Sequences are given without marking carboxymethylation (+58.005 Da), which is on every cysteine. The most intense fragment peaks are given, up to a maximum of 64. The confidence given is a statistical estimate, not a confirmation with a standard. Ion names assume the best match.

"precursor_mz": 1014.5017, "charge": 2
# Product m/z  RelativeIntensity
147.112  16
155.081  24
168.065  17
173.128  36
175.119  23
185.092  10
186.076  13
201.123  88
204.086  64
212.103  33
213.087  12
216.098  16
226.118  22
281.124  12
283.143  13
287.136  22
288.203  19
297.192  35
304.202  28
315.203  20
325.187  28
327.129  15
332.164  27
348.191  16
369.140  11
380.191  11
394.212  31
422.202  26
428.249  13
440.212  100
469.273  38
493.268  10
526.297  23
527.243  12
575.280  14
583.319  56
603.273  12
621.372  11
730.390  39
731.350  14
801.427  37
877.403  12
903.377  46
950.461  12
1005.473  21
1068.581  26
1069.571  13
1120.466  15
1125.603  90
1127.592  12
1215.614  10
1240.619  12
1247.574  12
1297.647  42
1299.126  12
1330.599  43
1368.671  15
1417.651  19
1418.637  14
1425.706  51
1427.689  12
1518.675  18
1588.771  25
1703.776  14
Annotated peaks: 147.112 is y(1) +K | 315.203 is y(3) +PA | 469.273 is y(5) +PG | 526.297 is y(6) +G | 583.319 is y(7) +G | 730.390 is y(8) +F | 801.427 is y(9) +A | 1068.581 is y(12) +PGL | 1125.603 is y(13) +G | 1240.619 is y(14) +D | 1297.647 is y(15) +G | 1368.671 is y(16) +A | 1425.706 is y(17) +G | 1588.771 is y(18) +Y | 1703.776 is y(19) +D | 155.081 is b(2) +PG | 212.103 is b(3) +G | 325.187 is b(4) +L | 440.212 is b(5) +D | 603.273 is b(6) +Y | 903.377 is b(10) | 201.123 is y(2)-NH3 | 297.192 is y(3)-H2O | 422.202 is b(5)-H2O | 575.280 is a(6) | 1005.473 is p-H2O 2+ | 226.118 is internal-GPA | 327.129 is internal-GDGP
Top candidate: PGGLDYGAGDGPGLAFGGPGPAK
Confidence in the match: 99%
Mods: none
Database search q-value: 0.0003
Order not fixed by the main ion series: P1-G2, P12-L14, P19-G20, P21-A22

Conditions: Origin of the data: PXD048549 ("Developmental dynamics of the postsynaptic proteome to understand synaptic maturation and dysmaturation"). Species in the dataset: Callithrix jacchus and Mus musculus. The study tracks how the protein composition of the postsynaptic density changes during brain development in mice (2 to 12 weeks) and common marmosets (0 to 24 months) using label-free proteomics of purified postsynaptic density fractions. This dataset holds a single marmoset brain run, so it supports no within-dataset comparison. For digestion, trypsin was used. The mass spectrometer used was Q Exactive HF-X, with HCD as the fragmentation method.